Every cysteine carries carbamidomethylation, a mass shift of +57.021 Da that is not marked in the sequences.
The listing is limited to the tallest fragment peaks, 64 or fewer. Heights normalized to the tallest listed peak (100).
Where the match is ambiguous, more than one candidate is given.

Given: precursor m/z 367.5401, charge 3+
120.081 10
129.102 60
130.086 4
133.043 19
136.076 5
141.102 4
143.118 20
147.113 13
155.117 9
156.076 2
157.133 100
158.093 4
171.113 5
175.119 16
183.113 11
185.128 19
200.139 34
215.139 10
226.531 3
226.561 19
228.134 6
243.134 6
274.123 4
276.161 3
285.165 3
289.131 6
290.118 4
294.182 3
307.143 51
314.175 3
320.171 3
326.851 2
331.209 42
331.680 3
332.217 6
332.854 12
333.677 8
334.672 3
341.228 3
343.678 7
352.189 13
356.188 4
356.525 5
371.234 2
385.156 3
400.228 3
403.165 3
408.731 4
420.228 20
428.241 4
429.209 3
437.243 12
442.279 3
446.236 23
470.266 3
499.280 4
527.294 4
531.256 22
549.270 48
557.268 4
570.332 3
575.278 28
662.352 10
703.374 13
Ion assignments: y1-NH3 158.093 | y1 175.119 | a2 200.139 | b2 228.134 | y3 331.209 | y6-NH3^2+ 343.678 | y6^2+ 352.189 | y7^2+ 408.731 | y8-H2O^2+ 428.241 | y4-NH3 429.209 | y8^2+ 437.243 | y4 446.236 | y5-H2O 557.268 | y5 575.278 | y6 703.374
Potential peptides:
1) NLGLKEN[Deamidated]GVR, high, 99%
Modifications: deamidation on N7; Molecular formula: C46H81N15O16; Precursor error: -0.1 ppm; Matched intensity: 27%; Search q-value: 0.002; Source protein: BMP family ABC transporter substrate-binding protein (CBS1_08005, A0ABX5QT34); Order not fixed by the main ion series: N1-L2, G8-V9

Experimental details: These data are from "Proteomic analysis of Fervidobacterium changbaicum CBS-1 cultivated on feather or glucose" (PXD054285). Species of origin: Fervidobacterium changbaicum. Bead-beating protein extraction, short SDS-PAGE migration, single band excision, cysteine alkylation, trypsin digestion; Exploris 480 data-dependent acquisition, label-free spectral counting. Experimental condition: strain: CBS-1; genome: CP026721. Cleaved with trypsin. Which instrument? Orbitrap Exploris 480.